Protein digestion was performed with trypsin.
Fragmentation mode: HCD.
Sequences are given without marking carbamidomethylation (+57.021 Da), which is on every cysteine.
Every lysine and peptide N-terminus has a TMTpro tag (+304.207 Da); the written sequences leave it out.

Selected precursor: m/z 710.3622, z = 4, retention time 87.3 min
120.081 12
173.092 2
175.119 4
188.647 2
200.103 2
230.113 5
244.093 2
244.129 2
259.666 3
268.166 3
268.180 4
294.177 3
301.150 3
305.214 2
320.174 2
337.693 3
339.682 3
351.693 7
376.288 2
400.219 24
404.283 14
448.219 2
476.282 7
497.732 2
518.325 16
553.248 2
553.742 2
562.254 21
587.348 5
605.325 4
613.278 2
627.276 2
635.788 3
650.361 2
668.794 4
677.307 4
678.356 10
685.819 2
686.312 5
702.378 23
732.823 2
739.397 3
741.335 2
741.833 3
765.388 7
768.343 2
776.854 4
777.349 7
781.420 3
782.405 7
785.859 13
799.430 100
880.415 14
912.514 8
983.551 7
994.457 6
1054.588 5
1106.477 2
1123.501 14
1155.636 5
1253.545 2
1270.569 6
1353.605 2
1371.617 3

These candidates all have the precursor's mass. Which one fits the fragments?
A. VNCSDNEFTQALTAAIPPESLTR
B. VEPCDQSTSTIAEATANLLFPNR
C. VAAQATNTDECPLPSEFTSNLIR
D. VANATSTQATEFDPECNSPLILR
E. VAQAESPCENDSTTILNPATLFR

Choice A, VNCSDNEFTQALTAAIPPESLTR. b and y ions with a match: 20 for A, 2 for B, 2 for C, 2 for D and 2 for E.

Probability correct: 99%
Ions assigned:
- imm(F), 120.081
- internal TA, 173.092
- y1, 175.119
- internal QA, 200.103
- internal TQ, 230.113
- internal NE, 244.093
- internal TAA, 244.129
- internal TQA, 301.150
- cleaved tag, 305.214
- y6^2, 351.693
- a1, 376.288
- y7^2, 400.219
- b1, 404.283
- internal FTQA, 448.219
- y4, 476.282
- b2, 518.325
- y5, 605.325
- a3, 650.361
- b3, 678.356
- y6, 702.378
- b4, 765.388
- y7-18, 781.420
- y7-17, 782.405
- y7, 799.430
- b5, 880.415
- y8, 912.514
- y9, 983.551
- b6, 994.457
- y10, 1054.588
- b7-17, 1106.477
- b7, 1123.501
- y11, 1155.636
- b8-17, 1253.545
- b8, 1270.569
- b9-18, 1353.605
- b9, 1371.617